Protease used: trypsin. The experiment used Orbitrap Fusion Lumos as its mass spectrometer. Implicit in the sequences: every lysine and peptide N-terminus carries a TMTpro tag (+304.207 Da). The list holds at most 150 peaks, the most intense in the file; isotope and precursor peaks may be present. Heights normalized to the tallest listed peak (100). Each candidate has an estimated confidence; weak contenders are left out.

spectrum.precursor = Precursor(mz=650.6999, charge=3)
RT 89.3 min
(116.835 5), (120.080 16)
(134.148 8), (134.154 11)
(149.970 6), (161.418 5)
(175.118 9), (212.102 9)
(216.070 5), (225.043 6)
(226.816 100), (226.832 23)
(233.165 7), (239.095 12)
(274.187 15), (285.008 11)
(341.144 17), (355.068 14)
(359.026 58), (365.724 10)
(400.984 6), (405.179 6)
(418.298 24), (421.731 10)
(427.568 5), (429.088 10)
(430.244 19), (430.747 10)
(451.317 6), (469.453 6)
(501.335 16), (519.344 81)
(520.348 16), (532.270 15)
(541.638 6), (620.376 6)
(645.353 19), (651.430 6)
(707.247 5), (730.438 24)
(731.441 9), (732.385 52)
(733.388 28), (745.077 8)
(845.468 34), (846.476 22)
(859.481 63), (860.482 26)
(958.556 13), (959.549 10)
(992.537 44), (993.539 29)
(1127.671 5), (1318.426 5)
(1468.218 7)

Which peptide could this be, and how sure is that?
LTPNEVFLSIQ(+0.98)EVR
Chance of being right: 98%
Other possibilities: none in contention

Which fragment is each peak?
ion	m/z
F immonium	120.080
tag reporter	134.148
tag reporter	134.154
y1+	175.118
int PN	212.102
y2+	274.187
int PNE	341.144
b1+	418.298
b2-H2O+	501.335
b2+	519.344
b2+ M+1	520.348
y4+	532.270
y5+	645.353
b4+	730.438
b4+ M+1	731.441
y6+	732.385
y6+ M+1	733.388
y7+	845.468
y7+ M+1	846.476
b5+	859.481
b5+ M+1	860.482
b6+	958.556
y8+	992.537
y8+ M+1	993.539

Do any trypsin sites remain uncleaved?
No missed sites.